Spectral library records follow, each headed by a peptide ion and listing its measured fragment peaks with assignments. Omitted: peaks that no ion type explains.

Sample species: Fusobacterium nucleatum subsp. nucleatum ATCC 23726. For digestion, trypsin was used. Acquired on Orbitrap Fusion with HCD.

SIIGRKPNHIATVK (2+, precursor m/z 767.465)
129.102 <36%> y1-H2O
130.086 <15%> y1-NH3
147.113 <44%> y1
173.129 <100%> a2
201.123 <59%> b2
246.182 <30%> y2
347.230 <40%> y3
400.257 <23%> y4-H2O
418.267 <83%> y4
493.781 <17%> b9-NH3++
502.294 <65%> b9++
527.332 <25%> b5
531.351 <24%> y5
558.836 <37%> b10++
585.347 <14%> b11-H2O++
594.357 <67%> b11++
635.874 <74%> b12-H2O++
644.880 <61%> b12++
655.426 <36%> b6
685.409 <44%> b13-H2O++
694.412 <39%> b13++
758.457 <21%> p-H2O++
758.955 <33%> p-NH3++
866.522 <26%> b8
879.509 <15%> y8
975.586 <18%> a9
1003.583 <28%> b9
1088.668 <61%> a10
1116.668 <44%> b10
1159.708 <21%> a11
1187.700 <20%> b11
Certainty: confident

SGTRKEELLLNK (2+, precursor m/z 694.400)
129.102 <98%> y1-H2O
130.086 <22%> y1-NH3
147.113 <45%> y1
244.129 <40%> y2-NH3
261.156 <100%> y2
374.240 <33%> y3
402.211 <12%> b4
442.236 <13%> b8-H2O++
451.242 <46%> b8++
487.324 <11%> y4
498.778 <14%> b9-H2O++
507.784 <42%> b9++
530.306 <11%> b5
659.349 <15%> b6
685.889 <29%> p-NH3++
788.393 <43%> b7
873.481 <22%> a8
901.477 <54%> b8
986.567 <58%> a9
1014.562 <94%> b9
1099.651 <57%> a10
1127.646 <63%> b10
1241.688 <25%> b11
Certainty: confident

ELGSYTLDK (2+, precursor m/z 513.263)
102.055 <7%> a1
117.066 <9%> int GS-CO
129.102 <19%> y1-H2O
130.086 <8%> y1-NH3
136.076 <100%> immonium Y
145.061 <6%> int GS
147.113 <20%> y1
215.139 <45%> a2
225.124 <19%> b2-H2O
262.140 <28%> y2
265.119 <12%> int YT
330.167 <4%> int TLD
375.225 <17%> y3
409.173 <7%> int GSYT
476.273 <22%> y4
639.337 <15%> y5
726.369 <5%> y6
765.380 <5%> y7-H2O
783.391 <25%> y7
Certainty: confident